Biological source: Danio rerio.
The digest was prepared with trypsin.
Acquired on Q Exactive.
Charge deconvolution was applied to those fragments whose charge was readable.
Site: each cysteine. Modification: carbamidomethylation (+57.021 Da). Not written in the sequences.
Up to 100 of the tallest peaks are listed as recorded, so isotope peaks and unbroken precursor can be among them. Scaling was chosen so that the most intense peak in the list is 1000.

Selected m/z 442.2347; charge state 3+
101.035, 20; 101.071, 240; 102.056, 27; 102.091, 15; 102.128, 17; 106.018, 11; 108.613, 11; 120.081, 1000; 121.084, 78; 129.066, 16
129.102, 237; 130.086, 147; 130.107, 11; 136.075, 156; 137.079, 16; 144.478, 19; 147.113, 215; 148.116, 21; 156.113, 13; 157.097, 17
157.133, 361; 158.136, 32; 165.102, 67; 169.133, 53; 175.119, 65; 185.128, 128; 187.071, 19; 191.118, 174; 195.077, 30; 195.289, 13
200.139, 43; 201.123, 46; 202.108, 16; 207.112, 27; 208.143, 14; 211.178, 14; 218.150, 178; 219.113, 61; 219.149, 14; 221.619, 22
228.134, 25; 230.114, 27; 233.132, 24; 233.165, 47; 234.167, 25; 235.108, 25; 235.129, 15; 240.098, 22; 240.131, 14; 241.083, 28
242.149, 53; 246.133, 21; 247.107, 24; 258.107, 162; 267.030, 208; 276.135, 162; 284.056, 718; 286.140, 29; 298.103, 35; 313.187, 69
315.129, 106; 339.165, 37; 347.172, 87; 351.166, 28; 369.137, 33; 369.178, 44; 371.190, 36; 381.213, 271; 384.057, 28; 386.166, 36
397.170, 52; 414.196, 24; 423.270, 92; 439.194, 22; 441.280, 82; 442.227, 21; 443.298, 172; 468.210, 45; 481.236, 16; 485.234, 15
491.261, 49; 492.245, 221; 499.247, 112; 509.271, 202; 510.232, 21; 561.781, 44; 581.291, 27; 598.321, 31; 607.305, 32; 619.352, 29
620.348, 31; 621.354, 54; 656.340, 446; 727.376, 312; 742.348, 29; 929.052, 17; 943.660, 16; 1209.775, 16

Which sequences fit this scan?
ALQEGVAFQYAK (firm)

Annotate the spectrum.
147.113: y1
218.150: y2
381.213: y3
509.271: y4
656.340: y5
727.376: y6
185.128: b2
313.187: b3
499.247: b5
598.321: b6
129.102: y1-H2O
130.086: y1-NH3
200.139: y2-H2O
201.123: y2-NH3
491.261: y4-H2O
492.245: y4-NH3
561.781: y10-H2O²⁺
481.236: b5-H2O
581.291: b6-NH3
157.133: a2
157.097: GV internal
187.071: EG internal
191.118: AF-CO internal
207.112: YA-CO internal
219.113: AF internal
228.134: GVA internal
230.114: QE-CO internal
235.108: YA internal
240.098: QE-H2O internal
242.149: LQ internal
258.107: QE internal
276.135: FQ internal
286.140: EGV internal
315.129: QEG internal
347.172: AFQ internal
371.190: LQE internal
414.196: QEGV internal
439.194: FQY internal
510.232: AFQY internal
101.071: immonium Q
102.056: immonium E
120.081: immonium F
136.075: immonium Y
121.084: immonium F+i
130.107: y1-H2O+i
137.079: immonium Y+i
148.116: y1+i
158.136: a2+i

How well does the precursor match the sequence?
The computed m/z is 442.2347; the error is therefore 0.0 ppm.

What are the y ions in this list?
y1, y2, y3, y4, y5 and y6.

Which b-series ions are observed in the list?
b2, b3, b5 and b6.